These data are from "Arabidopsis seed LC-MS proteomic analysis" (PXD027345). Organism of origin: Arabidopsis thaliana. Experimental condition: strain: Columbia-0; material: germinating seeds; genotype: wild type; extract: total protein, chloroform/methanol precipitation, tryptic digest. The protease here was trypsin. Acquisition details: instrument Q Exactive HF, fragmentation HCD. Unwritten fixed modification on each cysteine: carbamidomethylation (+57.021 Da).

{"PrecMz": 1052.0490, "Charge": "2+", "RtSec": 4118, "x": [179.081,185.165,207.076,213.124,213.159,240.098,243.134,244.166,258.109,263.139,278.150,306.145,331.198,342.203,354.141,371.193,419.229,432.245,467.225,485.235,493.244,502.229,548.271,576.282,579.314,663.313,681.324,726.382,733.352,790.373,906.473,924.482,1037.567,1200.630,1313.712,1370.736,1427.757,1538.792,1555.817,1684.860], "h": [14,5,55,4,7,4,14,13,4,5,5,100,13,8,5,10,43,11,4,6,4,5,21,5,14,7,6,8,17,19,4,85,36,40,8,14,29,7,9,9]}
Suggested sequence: [Carbamyl]-YVIEQGGLYLPTFFTSPK (confidence 90%)
Mods: carbamylation on the N-terminus
Elemental formula: C101H147N21O28
Cleavages seen: 15 of 17
Stretches of unproven order: P11-T12, P17-K18
Fragment assignments: 179.08: a1, 185.17: VI-CO internal, 207.08: b1, 213.16: VI internal, 240.10: EQ-H2O internal, 243.13: IE internal, 244.17: y2, 258.11: EQ internal, 278.15: a2, 306.15: b2, 331.20: y3, 342.20: VIE internal, 371.19: IEQ internal, 419.23: b3, 432.25: y4, 493.24: PTFF internal, 548.27: b4, 579.31: y5, 681.32: PTFFTS internal, 726.38: y6, 733.35: b6, 790.37: b7, 906.47: y8-H2O, 924.48: y8, 1037.57: y9, 1200.63: y10, 1313.71: y11, 1370.74: y12, 1427.76: y13, 1538.79: y14-NH3, 1555.82: y14, 1684.86: y15